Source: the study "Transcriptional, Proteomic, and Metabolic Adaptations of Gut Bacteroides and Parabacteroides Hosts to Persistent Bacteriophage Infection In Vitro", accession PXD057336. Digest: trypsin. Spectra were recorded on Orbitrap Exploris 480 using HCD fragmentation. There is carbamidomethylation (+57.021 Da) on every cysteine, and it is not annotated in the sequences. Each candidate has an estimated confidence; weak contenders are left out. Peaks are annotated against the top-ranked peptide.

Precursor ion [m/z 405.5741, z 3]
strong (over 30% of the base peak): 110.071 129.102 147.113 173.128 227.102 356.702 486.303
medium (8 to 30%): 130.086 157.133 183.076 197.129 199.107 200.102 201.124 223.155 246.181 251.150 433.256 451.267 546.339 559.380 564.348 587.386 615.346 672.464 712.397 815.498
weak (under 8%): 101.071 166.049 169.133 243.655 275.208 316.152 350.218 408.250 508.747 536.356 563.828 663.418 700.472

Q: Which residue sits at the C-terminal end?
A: Lysine, written K.

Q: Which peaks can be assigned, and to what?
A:
y1 +K	147.113
y2 +K	275.208
y5 +AQI	587.386
y6 +L	700.472
y7 +D	815.498
y7++	408.250
b2 +AQ	200.102
y1-H2O	129.102
y1-NH3	130.086
y10-NH3++	563.828
b2-NH3	183.076
TVD internal	316.152
imm. Q	101.071

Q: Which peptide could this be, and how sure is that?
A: AQTVDLAQIKK (confidence 0.99)
Probably co-isolated: HLVTIVK (2+, m/z 405.27): y2 246.181, b2 251.150, b3 350.218, b4 451.267, y5 559.380, b5 564.348, b6 663.418, y6 672.464